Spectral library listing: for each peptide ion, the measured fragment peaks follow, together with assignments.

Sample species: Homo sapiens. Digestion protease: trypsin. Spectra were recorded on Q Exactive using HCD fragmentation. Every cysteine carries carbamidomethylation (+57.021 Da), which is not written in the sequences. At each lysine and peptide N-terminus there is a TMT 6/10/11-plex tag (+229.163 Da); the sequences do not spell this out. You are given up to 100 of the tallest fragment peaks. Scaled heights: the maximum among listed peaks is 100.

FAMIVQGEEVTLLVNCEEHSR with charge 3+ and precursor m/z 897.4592
101.072|12 = imm. Q
102.055|19 = imm. E
104.053|8 = imm. M
110.072|56 = imm. H
120.081|100 = imm. F
136.076|64
141.102|16
155.082|7
159.092|13
167.082|13
169.097|33
175.119|34 = y1
183.114|8
183.150|21
185.093|10
187.072|12
201.124|13
211.144|18
212.103|7
213.087|12
225.099|6
228.135|11
229.118|7
230.171|78 = intact tag
248.181|25
280.166|8
283.144|14
284.123|25
298.176|6
315.131|6 = int(QGE)
316.166|11
326.171|11
331.219|6
343.254|8
376.276|66
399.210|13 = y3
448.274|7 = b2
460.263|10
463.310|29
473.330|24
488.779|8
489.361|8
499.258|8
505.323|15
575.288|58
579.319|30 = b3
592.352|39
609.348|22
691.422|20
692.403|58 = b4
699.424|8
701.410|15
723.391|26
736.369|7
758.426|13
766.932|7
771.893|9
787.368|83
791.472|39 = b5
811.423|16
816.458|9
817.323|6 = y6
820.386|6
821.404|7
828.468|11
836.474|17
854.438|17
855.422|12
872.459|7
873.475|9
889.457|7
899.445|6
900.452|63
919.529|22 = b6
931.363|19 = y7
949.545|6
953.500|6
976.550|9 = b7
992.495|10
992.817|9
1004.557|9
1024.548|6
1030.425|24 = y8
1046.614|61
1049.588|8
1068.542|24
1105.593|10 = b8
1143.517|19 = y9
1161.639|11
1162.640|14
1188.547|10
1215.619|9
1216.621|13 = b9-H2O
1234.635|10 = b9
1256.607|10 = y10
1257.593|6
1308.699|8
1309.712|9
1357.660|13 = y11
1472.740|6
ID confidence: near certain, 99%

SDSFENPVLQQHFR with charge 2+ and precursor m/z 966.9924
107.446|6
107.495|4
107.501|5
107.557|4
110.072|26 = imm. H
112.088|4 = imm. R-NH3
138.055|4
140.065|3
141.103|5
168.066|4
169.098|6
175.119|30 = y1
186.154|5
188.160|6
201.497|3
229.169|4
230.171|100 = intact tag
230.193|6
241.808|3
248.182|6
264.810|4
285.136|4 = int(HF)
289.210|7 = a1
297.116|4
317.204|16 = b1
322.189|14 = y2
359.217|5
376.276|26
406.136|4
416.540|4
432.230|63 = b2
442.229|10
459.247|6 = y3
473.329|47
519.260|23 = b3
553.263|6
587.303|7 = y4
638.337|14 = a4
656.184|4
657.943|4
666.332|23 = b4
683.466|14
688.888|4
698.341|5 = y5-NH3
715.363|14 = y5
725.839|5
767.380|12 = a5
770.435|4
795.372|33 = b5
827.485|5
828.451|16 = y6
850.449|5
851.556|19
891.456|3
909.414|63 = b6
914.513|4
946.479|5
949.476|4
957.987|19 = prec-H2O^2
958.486|33 = prec-NH3^2
1006.469|7 = b7
1007.523|5
1024.577|45 = y8
1025.565|22
1105.541|20 = b8
1106.558|4
1121.569|5 = y9-NH3
1138.614|36 = y9
1218.619|13 = b9
1267.651|16 = y10
1346.657|8 = b10
1426.713|4
1474.724|8 = b11
1501.763|29 = y12
1616.760|5 = y13
1683.261|4
1703.811|6
1758.863|5 = b13
1759.838|5
1774.871|15
1775.860|35
ID confidence: near certain, 99%

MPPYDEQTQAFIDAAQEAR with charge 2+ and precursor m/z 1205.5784
100.403|2
105.503|2
105.589|2
136.023|3
136.075|8 = imm. Y
138.055|26
139.000|2
158.092|2 = y1-NH3
168.065|14
175.120|16 = y1
176.159|2
186.075|9
188.158|5
204.087|17
230.170|100 = intact tag
233.127|5
246.155|9 = y2
261.125|2
274.092|4
305.116|2
333.216|43 = a1
358.172|2 = y3-NH3
361.211|68 = b1
366.139|3
376.150|8 = int(PYD)
376.275|4
458.265|4 = b2
473.201|23 = int(PPYD)
474.197|3
505.195|3
602.243|4 = int(PPYDE)
645.331|72 = y6
702.706|2
726.399|3
726.513|2
730.301|4 = int(PPYDEQ)
760.351|14 = y7
776.360|2
831.348|3
833.403|18 = b5
873.437|4 = y8
874.429|3
977.449|3
1016.947|4 = y18-NH3^2
1020.511|15 = y9
1021.498|4
1025.479|47 = y18^2
1058.525|8
1091.533|13 = y10
1196.587|3 = prec-H2O^2
1219.598|9 = y11
1320.625|14
1325.670|3
1390.630|3 = b10
1403.635|2
1405.626|5
1448.683|8
1577.752|19 = y14
1578.716|11
1765.798|4 = b13
1900.609|3
1952.872|10 = y17
2049.933|22 = y18
2051.904|4
2253.029|3
2254.975|3
2453.903|3
ID confidence: near certain, 99%